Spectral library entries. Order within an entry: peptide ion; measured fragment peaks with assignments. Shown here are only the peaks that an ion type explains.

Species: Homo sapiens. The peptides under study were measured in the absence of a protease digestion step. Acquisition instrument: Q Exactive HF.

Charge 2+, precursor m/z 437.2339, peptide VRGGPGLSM
70.066 32 immonium P
72.082 25 immonium V
86.097 84 immonium L/I
104.054 39 immonium M
150.059 92 y1
183.113 1 internal LS-H2O
201.124 2 internal LS
219.080 8 y2-H2O
237.091 92 y2
239.151 5 b2-NH3
256.178 5 b2
258.145 1 internal GLS
332.164 2 y3-H2O
353.703 1 b8-H2O²⁺
362.709 8 b8²⁺
370.220 5 b4
524.296 51 b6
609.385 100 a7
637.380 76 b7
696.417 9 a8
706.399 3 b8-H2O
724.413 18 b8
774.387 2 y8
How sure: 99%

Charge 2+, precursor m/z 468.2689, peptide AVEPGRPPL
70.066 11 immonium P
72.082 14 immonium V
84.045 3 immonium E-H2O
86.097 8 immonium L/I
102.056 8 immonium E
132.102 2 y1
143.118 46 a2
171.113 35 b2
229.119 3 internal VE
229.155 12 y2
254.162 1 internal RP
300.156 3 b3
311.184 10 internal PGR
326.208 22 y3
440.227 1 internal EPGR
539.332 8 y5
636.385 100 y6
747.417 5 y7-H2O
765.428 12 y7
How sure: 99%